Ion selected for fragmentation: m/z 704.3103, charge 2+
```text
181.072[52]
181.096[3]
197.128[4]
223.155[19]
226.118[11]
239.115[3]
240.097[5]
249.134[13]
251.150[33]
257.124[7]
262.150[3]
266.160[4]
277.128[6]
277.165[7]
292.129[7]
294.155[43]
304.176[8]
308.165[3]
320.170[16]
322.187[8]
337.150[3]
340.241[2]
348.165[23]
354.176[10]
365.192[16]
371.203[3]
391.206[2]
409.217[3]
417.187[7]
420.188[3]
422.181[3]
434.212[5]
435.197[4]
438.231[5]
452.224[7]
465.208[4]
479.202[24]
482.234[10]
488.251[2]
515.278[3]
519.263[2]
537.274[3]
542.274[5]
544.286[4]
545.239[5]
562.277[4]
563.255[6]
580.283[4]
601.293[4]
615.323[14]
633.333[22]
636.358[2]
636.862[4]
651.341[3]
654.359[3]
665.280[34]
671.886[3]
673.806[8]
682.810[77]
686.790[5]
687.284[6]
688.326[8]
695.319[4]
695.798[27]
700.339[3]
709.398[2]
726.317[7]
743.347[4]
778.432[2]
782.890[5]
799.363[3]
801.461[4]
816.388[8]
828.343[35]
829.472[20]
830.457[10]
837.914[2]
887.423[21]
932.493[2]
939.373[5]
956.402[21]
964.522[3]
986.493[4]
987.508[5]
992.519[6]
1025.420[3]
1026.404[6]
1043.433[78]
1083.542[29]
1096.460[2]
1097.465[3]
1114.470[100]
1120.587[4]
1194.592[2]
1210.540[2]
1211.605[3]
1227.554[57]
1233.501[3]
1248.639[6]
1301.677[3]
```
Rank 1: (carb)-HLASQYWGC(cam)SR (confidence 99%)
Modifications: carbamylation on the N-terminus and carbamidomethylation on C9
Backbone bonds with an ion: 10 of 10
Protein match: TBC1 domain family member 9B (TBC1D9B, Q66K14)
Protein positions: 831-841
Peaks accounted for:
181.072 → b1+
262.150 → y2+
266.160 → a2+
292.129 → int. QY
294.155 → b2+
365.192 → b3+
422.181 → y3+
434.212 → b4-H2O+
452.224 → b4+
479.202 → y4+
562.277 → b5-H2O+
563.255 → b5-NH3+
580.283 → b5+
665.280 → y5+
695.798 → prec-NH3++
726.317 → b6-NH3+
743.347 → b6+
828.343 → y6+
939.373 → y7-NH3+
956.402 → y7+
1025.420 → y8-H2O+
1026.404 → y8-NH3+
1043.433 → y8+
1096.460 → y9-H2O+
1097.465 → y9-H2O+ isotope
1114.470 → y9+
1227.554 → y10+
1233.501 → b10+

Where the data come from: The specimen is from Homo sapiens. Sample details: strain: BT-474; material: cultured breast cancer cells; extract: full proteome, hydrophilic strong anion exchange fractionation; fraction: 3. The digest was prepared with trypsin. How were the ions fragmented? By HCD.